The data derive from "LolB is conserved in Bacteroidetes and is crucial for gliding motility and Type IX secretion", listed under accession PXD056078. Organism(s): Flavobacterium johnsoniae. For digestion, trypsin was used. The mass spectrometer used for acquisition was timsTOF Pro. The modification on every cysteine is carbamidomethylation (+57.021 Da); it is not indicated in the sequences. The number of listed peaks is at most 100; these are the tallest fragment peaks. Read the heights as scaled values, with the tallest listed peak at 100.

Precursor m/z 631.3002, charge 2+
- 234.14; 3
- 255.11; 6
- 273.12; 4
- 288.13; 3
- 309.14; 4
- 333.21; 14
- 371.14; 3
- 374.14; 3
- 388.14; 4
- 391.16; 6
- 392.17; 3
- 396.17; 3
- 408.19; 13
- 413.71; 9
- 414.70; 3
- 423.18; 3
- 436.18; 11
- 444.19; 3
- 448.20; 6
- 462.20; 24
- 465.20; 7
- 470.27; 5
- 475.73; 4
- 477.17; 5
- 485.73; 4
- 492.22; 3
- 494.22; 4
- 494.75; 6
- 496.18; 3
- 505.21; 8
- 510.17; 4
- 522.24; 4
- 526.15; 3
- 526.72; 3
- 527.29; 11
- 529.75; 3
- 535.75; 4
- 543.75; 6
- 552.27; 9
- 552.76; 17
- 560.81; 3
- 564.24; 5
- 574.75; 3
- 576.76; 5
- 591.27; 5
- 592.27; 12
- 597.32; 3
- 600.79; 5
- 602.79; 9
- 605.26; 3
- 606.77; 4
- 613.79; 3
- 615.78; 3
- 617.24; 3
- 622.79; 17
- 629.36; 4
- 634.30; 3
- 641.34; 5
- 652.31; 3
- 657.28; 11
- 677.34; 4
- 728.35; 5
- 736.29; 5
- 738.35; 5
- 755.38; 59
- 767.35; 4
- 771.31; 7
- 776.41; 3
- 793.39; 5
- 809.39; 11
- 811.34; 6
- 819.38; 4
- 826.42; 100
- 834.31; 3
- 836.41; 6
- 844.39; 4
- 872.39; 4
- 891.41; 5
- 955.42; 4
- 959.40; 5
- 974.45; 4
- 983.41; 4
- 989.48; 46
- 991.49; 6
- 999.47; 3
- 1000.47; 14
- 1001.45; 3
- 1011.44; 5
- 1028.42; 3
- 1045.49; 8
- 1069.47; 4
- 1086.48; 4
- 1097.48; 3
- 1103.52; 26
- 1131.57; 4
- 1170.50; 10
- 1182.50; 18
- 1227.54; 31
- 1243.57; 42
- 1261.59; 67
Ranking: {"GTNYANNGHVSK": 0.99}
Mods: none; Molecular formula: C52H80N18O19; Monoisotopic mass: 1260.5847 Da; Error: +0.9 ppm; Share of listed intensity explained: 50%; Protein: Starch-binding associating with outer membrane (SAMN05444388_102528, A0A1M5JHB5); Location: 205-216; Species: Flavobacterium johnsoniae; Observed mass: 1260.586 Da; Order taken from the database: V10-K12
Matched peaks: 255.11 is b3-H2O | 273.12 is b3 | 333.21 is y3 | 408.19 is a4 | 413.71 is y8²⁺ | 423.18 is NNGH internal | 436.18 is b4 | 465.20 is b9²⁺ | 470.27 is y4 | 527.29 is y5 | 543.75 is y10-NH3²⁺ | 552.27 is y10²⁺ | 602.79 is y11²⁺ | 622.79 is precursor-NH3²⁺ | 641.34 is y6 | 738.35 is y7-NH3 | 755.38 is y7 | 809.39 is y8-NH3 | 826.42 is y8 | 989.48 is y9 | 1011.44 is b10-NH3 | 1086.48 is y10-NH3 | 1097.48 is b11-H2O | 1103.52 is y10 | 1261.59 is precursor